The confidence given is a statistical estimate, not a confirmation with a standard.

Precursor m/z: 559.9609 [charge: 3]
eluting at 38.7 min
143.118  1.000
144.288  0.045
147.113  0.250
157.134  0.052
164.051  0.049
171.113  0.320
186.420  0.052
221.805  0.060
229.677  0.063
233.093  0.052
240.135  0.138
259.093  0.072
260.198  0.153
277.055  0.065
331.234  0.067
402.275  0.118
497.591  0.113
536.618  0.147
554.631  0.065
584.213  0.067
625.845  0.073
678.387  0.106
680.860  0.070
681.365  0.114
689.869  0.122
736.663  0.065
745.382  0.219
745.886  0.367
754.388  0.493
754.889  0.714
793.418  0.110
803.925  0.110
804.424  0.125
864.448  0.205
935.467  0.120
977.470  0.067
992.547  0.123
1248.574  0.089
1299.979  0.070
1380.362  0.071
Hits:
#1 AVEEEKKADFEAALK (0.99)
Molecular formula: C74H120N18O26
Error: -0.7 ppm
Bonds covered: 11 of 14
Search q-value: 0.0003
Protein match: Eukaryotic translation initiation factor 3 subunit A (PBANKA_1428700, A0A509AUK4)
Organism: Plasmodium berghei
Precursor neutral mass: 1676.861 Da
Fragment ions:
143.118  1.000 a2
144.288  0.045 none
147.113  0.250 y1
157.134  0.052 none
164.051  0.049 none
171.113  0.320 b2
186.420  0.052 none
221.805  0.060 none
229.677  0.063 none
233.093  0.052 none
240.135  0.138 none
259.093  0.072 internal-EE
260.198  0.153 y2
277.055  0.065 none
331.234  0.067 y3
402.275  0.118 y4
497.591  0.113 none
536.618  0.147 none
554.631  0.065 none
584.213  0.067 none
625.845  0.073 none
678.387  0.106 y6
680.860  0.070 y12-H2O²⁺
681.365  0.114 y12-H2O²⁺+i
689.869  0.122 y12²⁺
736.663  0.065 none
745.382  0.219 y13-H2O²⁺
745.886  0.367 y13-NH3²⁺
754.388  0.493 y13²⁺
754.889  0.714 y13²⁺+i
793.418  0.110 y7
803.925  0.110 y14²⁺
804.424  0.125 y14²⁺+i
864.448  0.205 y8
935.467  0.120 none
977.470  0.067 none
992.547  0.123 y9
1248.574  0.089 none
1299.979  0.070 none
1380.362  0.071 none

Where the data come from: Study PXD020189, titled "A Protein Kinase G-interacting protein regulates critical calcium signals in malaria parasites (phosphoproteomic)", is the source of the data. Source organism: Plasmodium berghei ANKA. Proteins separated by SDS-PAGE, 180-220 kDa band excised, in-gel trypsin digestion, TiO2 then Fe-NTA phosphopeptide enrichment; nanoLC C18 90 min gradient, Orbitrap Fusion Lumos DDA with HCD. Conditions of this sample: strain: ANKA. The proteins had been digested by trypsin. Acquisition instrument: Orbitrap Fusion Lumos.